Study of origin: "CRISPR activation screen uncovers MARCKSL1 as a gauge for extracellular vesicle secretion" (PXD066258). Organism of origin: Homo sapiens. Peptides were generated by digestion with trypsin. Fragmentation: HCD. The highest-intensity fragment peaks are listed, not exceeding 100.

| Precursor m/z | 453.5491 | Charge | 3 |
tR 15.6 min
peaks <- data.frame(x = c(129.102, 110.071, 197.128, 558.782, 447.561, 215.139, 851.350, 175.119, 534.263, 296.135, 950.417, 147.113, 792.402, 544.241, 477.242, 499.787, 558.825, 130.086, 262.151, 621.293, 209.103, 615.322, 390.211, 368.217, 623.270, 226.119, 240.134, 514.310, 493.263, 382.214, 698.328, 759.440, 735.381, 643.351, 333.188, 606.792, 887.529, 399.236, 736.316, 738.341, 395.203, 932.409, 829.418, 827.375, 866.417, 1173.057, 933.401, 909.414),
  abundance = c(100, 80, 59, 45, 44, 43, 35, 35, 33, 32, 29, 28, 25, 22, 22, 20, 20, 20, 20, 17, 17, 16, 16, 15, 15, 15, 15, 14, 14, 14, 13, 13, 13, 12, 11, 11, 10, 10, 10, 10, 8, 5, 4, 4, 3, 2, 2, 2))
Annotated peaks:
m/z 175.119: y1+ +R
m/z 262.151: y2+ +S
m/z 390.211: y3+ +Q
m/z 477.242: y4+ +S
m/z 534.263: y5+ +G
m/z 621.293: y6+ +S
m/z 736.316: y7+ +D
m/z 851.350: y8+ +D
m/z 950.417: y9+ +V
m/z 544.241: y10++ +H
m/z 623.270: y12++ +SA
m/z 738.341: b7+
m/z 932.409: y9-H2O+
m/z 296.135: int. SAH
m/z 395.203: int. SAHV
m/z 110.071: immonium H
Matches:
1. LSAHVDDSGSQSR: 99%
PTMs: none; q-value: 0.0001; Protein: Focadhesin (FOCAD, Q5VW36)